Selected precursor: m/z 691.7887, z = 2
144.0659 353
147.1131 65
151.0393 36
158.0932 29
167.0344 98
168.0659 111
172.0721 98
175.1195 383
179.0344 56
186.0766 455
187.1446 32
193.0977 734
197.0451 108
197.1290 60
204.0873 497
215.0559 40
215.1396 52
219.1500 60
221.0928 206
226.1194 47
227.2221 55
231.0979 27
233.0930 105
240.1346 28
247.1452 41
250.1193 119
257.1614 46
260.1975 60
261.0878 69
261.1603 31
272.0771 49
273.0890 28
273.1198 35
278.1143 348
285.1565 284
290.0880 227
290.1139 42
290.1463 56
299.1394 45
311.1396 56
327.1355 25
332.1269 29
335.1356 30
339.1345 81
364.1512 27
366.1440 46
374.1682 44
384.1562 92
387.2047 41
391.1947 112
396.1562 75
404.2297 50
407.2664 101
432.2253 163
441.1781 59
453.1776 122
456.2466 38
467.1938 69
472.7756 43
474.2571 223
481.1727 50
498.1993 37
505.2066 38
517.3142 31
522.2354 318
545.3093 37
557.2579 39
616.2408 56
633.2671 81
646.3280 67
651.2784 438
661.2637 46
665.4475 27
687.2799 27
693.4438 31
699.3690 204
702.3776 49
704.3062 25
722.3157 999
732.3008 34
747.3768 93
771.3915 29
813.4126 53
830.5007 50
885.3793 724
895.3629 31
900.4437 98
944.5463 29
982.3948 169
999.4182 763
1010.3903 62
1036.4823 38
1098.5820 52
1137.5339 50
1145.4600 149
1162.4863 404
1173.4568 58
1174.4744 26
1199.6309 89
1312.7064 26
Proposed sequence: GYYNYAEMTDR (99%)
Modifications: none | Formula: C60H83N15O21S | Monoisotopic mass: 1381.5609 Da | Matched intensity: 54% | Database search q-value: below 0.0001 | Protein: Carboxypeptidase D, b (cpdb, E7FFQ7) | Stretches of unproven order: G1-Y2
Marked peaks: 158.0932 (y1-NH3), 175.1195 (y1), 193.0977 (a2), 221.0928 (b2), 250.1193 (internal YN-CO), 273.1198 (y2-NH3), 278.1143 (internal YN), 290.1463 (y2), 299.1394 (internal YY-CO), 327.1355 (internal YY), 332.1269 (internal AEM), 364.1512 (internal YAE), 366.1440 (b3-H2O), 374.1682 (y3-NH3), 384.1562 (b3), 391.1947 (y3), 441.1781 (internal YYN), 481.1727 (b4-NH3), 498.1993 (b4), 505.2066 (y4-NH3), 522.2354 (y4), 633.2671 (y5-H2O), 651.2784 (y5), 661.2637 (b5), 704.3062 (y6-H2O), 722.3157 (y6), 732.3008 (b6), 885.3793 (y7), 982.3948 (y8-NH3), 999.4182 (y8), 1145.4600 (y9-NH3), 1162.4863 (y9)

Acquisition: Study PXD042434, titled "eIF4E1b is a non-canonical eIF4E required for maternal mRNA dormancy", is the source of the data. The analysed material came from Danio rerio. The sample was digested using trypsin. Fragmented by HCD.